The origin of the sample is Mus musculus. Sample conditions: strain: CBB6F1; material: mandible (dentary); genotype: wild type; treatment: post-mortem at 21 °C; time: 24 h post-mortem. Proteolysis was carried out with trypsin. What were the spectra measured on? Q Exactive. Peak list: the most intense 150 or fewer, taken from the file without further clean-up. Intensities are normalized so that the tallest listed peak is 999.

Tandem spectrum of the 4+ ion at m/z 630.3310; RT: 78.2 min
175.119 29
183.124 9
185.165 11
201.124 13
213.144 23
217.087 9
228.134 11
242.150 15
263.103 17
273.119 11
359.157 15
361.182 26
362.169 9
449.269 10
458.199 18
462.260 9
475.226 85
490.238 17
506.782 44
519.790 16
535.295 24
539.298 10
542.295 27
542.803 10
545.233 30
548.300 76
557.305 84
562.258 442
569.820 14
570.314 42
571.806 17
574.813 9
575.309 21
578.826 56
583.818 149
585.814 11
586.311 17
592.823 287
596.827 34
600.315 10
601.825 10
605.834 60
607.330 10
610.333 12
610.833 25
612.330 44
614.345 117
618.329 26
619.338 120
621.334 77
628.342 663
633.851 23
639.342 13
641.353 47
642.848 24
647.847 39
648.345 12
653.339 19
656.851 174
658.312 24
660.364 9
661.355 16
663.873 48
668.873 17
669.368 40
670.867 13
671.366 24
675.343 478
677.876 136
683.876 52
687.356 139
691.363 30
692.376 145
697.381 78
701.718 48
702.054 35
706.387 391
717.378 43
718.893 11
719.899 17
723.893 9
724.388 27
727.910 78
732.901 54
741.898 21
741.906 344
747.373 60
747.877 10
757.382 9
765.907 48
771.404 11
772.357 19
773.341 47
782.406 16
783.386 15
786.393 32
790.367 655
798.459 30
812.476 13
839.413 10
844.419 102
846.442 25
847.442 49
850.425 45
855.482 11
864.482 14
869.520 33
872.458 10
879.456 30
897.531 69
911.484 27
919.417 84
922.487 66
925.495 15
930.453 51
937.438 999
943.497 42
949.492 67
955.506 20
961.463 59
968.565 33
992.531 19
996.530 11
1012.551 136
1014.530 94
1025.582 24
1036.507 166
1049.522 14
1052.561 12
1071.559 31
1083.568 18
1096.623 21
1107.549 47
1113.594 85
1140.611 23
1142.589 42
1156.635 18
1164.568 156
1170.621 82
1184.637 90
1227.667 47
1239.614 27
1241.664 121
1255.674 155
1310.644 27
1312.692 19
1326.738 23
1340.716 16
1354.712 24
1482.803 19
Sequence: LQKRGTGGVDTAAVGAVFDISNADR (99%)
PTMs: none | Chemical formula: C106H176N34O37 | Calculated monoisotopic mass: 2517.2936 Da | Mass error: +0.5 ppm | Cleavages seen: 17 of 24 | Protein match: Creatine kinase M-type (Ckm, P07310) | Position in protein: 317-341 | Species: Mus musculus | Neutral mass: 2517.295 Da | Order not shown by the fragments: L1-Q2, K3-G8, A23-D24
Marked peaks:
y1+	175.119
int IS	201.124
int AVG	228.134
b2+	242.150
int FD	263.103
y2-NH3+	273.119
int DTAA	359.157
y3+	361.182
int VFD	362.169
b9++	449.269
y4-NH3+	458.199
y4+	475.226
b10++	506.782
y5-NH3+	545.233
b11-H2O++	548.300
b11++	557.305
y5+	562.258
b12-H2O++	583.818
b12++	592.823
b13-H2O++	619.338
b13++	628.342
y6-NH3+	658.312
b14-H2O++	668.873
b14-NH3++	669.368
y6+	675.343
b14++	677.876
b15-H2O++	697.381
b15++	706.387
b16-H2O++	732.901
b16++	741.906
y7-H2O+	772.357
y7-NH3+	773.341
y7+	790.367
b8+	798.459
b9+	897.531
b19++	922.487
y8+	937.438
b10+	1012.551
y9+	1036.507
y10+	1107.549
b11+	1113.594
y11+	1164.568
b12+	1184.637
b13+	1255.674
b16+	1482.803